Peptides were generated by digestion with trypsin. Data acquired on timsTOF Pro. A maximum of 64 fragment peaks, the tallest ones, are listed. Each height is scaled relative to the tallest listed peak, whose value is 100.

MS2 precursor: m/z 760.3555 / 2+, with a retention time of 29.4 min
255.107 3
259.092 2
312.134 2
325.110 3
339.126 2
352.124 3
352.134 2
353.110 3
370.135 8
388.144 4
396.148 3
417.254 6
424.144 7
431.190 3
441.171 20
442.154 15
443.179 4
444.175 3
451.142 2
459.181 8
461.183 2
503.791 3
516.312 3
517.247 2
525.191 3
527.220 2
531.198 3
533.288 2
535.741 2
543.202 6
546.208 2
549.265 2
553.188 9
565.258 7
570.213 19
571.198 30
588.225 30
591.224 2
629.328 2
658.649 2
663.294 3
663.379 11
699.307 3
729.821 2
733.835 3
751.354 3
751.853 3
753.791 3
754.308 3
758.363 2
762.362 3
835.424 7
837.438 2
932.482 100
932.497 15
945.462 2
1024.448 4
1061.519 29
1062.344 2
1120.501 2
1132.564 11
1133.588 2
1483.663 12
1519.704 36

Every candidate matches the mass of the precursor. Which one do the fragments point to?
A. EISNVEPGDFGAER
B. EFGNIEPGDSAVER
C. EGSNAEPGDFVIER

It's C: EGSNAEPGDFVIER.

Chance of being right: 99%
Ion assignments:
| m/z | ion |
|---|---|
| 370.135 | b4-H2O |
| 388.144 | b4 |
| 441.171 | b5-H2O |
| 442.154 | b5-NH3 |
| 459.181 | b5 |
| 516.312 | y4 |
| 570.213 | b6-H2O |
| 571.198 | b6-NH3 |
| 588.225 | b6 |
| 629.328 | int(PGDFVI) |
| 663.379 | y5 |
| 751.354 | precursor-H2O++ |
| 751.853 | precursor-H2O++ isotope |
| 835.424 | y7 |
| 932.482 | y8 |
| 1061.519 | y9 |
| 1132.564 | y10 |
| 1519.704 | precursor |